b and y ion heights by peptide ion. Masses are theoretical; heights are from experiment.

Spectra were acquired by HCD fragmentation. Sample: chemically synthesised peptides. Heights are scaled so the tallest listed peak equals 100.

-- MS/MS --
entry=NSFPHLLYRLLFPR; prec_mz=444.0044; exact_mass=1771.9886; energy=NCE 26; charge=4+
[175.119,1] = y1
[202.082,2] = b2
[272.172,5] = y2
[419.240,2] = y3
[443.271,22] = y10(3+)
[475.622,100] = y11(3+)
[482.790,9] = y7(2+)
[524.645,7] = y12(3+)
[539.332,18] = y8(2+)
[553.656,5] = y13(3+)
[595.874,30] = y9(2+)
[664.404,15] = y10(2+)
[712.930,20] = y11(2+)

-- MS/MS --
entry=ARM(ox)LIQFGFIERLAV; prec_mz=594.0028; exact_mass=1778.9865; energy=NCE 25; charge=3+
[118.086,34] = y1
[189.123,19] = y2
[301.178,14] = b5(2+)
[350.721,24] = y6(2+)
[365.207,55] = b6(2+)
[424.255,18] = y7(2+)
[438.742,28] = b7(2+)
[458.309,11] = y4
[467.252,47] = b8(2+)
[488.265,34] = b4
[526.300,17] = y9(2+)
[540.787,19] = b9(2+)
[587.351,96] = y5
[601.349,56] = b5
[700.435,97] = y6
[729.408,74] = b6
[739.900,29] = b12(2+)
[796.443,65] = b13(2+)
[831.961,78] = b14(2+)
[847.504,71] = y7
[876.476,20] = b7
[904.525,100] = y8
[933.497,39] = b8
[1051.594,56] = y9
[1080.566,25] = b9

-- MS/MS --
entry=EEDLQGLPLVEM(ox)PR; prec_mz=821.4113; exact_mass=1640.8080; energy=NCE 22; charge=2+
[175.119,4] = y1
[374.119,4] = b3
[487.203,5] = b4
[548.250,10] = y4
[615.262,6] = b5
[672.284,3] = b6
[785.368,34] = b7
[857.455,100] = y7
[970.539,4] = y8
[1027.560,31] = y9
[1094.573,4] = b10
[1155.619,12] = y10

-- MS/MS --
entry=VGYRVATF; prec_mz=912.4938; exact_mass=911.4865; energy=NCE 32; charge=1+
[267.134,9] = y2
[320.160,21] = b3
[476.262,100] = b4
[575.330,13] = b5
[646.367,19] = b6
[747.415,25] = b7
[756.404,9] = y6